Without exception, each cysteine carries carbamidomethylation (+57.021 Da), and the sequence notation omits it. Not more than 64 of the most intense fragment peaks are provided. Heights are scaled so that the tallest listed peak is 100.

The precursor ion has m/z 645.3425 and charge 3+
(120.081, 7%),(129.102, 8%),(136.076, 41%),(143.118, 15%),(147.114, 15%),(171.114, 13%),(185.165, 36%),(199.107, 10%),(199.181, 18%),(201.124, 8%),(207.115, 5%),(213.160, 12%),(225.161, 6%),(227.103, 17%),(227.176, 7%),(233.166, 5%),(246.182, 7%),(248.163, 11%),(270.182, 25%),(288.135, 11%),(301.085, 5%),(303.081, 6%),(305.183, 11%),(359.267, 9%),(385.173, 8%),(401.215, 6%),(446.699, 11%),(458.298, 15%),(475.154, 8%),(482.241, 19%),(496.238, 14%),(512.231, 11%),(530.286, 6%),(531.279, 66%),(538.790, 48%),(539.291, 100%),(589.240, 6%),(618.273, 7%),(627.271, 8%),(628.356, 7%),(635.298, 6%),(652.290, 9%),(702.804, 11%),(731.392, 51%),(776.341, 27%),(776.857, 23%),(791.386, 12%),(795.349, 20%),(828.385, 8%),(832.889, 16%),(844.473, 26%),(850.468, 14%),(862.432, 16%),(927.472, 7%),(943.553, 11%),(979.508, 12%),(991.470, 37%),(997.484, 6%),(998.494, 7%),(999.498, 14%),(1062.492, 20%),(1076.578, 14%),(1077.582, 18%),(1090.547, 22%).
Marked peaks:
mz,ion
147.114,y1 +K
305.183,y3 +SA
531.279,y5 +PE
731.392,y7 +SI
844.473,y8 +I
943.553,y9 +V
512.231,b4
795.349,b7 +PEG
446.699,b8++ +P
991.470,b9 +V
496.238,b9++
1090.547,b10 +V
129.102,y1-H2O
201.124,y2-NH3
927.472,b9-CH4SO
385.173,int PESA
Plausible peptides:
- NM[Oxidation]IHPEGPVVISIPESAK (confidence 95%)
- NMIH[Oxidation]PEGPVVISIPESAK (confidence 5%)
The peaks do not settle the modification site.
Precursor error: +4.0 ppm
Intensity explained: 31%
Cleavages seen: 9 of 17
Protein: DNA, SC111 (AO090701000238, Q2U8Z1)
Protein positions: 6-23
Organism: Aspergillus oryzae
Order not fixed by the main ion series: N1-H4, P5-G7, S12-I13, P14-E15, S16-A17

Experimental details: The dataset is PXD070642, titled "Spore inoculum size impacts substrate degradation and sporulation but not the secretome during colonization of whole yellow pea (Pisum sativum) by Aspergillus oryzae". Species listed for the study: Lathyrus oleraceus and Aspergillus oryzae RIB40. Sample conditions: material: aqueous extract of colonized pea; time: 7 days; medium: whole yellow pea (solid-state fermentation). Digestion enzyme: trypsin. MS used: Orbitrap Exploris 480.